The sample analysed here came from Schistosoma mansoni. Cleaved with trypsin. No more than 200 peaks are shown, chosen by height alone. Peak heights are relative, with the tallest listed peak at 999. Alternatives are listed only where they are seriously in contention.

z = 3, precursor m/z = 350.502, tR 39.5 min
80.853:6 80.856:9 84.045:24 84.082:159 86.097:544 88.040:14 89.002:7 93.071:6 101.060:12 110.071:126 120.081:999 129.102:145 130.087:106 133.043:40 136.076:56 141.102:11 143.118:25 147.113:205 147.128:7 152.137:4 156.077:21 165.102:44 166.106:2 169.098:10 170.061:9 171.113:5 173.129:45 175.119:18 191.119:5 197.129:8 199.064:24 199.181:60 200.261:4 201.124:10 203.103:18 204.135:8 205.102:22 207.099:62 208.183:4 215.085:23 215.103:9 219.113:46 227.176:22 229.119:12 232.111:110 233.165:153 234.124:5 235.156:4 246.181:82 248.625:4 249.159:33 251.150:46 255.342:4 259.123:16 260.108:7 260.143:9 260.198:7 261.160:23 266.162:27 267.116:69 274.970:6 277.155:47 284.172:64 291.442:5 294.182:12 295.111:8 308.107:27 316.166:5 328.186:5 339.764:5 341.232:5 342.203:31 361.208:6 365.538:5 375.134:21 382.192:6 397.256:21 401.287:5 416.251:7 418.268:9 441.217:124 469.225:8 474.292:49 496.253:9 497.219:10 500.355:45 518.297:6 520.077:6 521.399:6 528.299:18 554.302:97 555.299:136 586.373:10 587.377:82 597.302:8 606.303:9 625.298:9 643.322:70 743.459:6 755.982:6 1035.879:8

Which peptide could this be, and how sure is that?
FC[Carbamidomethyl]VDMLHK, probability 0.99

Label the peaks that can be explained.
84.082 [K-NH3 immonium], 86.097 [L/I immonium], 88.040 [D immonium], 110.071 [H immonium], 120.081 [F immonium], 129.102 [y1-H2O], 130.087 [y1-NH3], 133.043 [C(cam) immonium], 147.113 [y1], 215.103 [int. VD], 232.111 [int. C[Carbamidomethyl]V-CO], 251.150 [int. LH], 260.108 [int. C[Carbamidomethyl]V], 266.162 [y2-H2O], 284.172 [y2], 308.107 [b2], 375.134 [int. C[Carbamidomethyl]VD], 382.192 [int. MLH], 397.256 [y3], 497.219 [int. DMLH], 528.299 [y4], 643.322 [y5]

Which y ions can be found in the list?
y1, y2, y3, y4 and y5.

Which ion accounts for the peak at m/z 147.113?
Peak m/z 147.113 -> y1: the last residue (K), charge 1+.

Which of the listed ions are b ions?
b2.

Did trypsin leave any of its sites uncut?
It has none.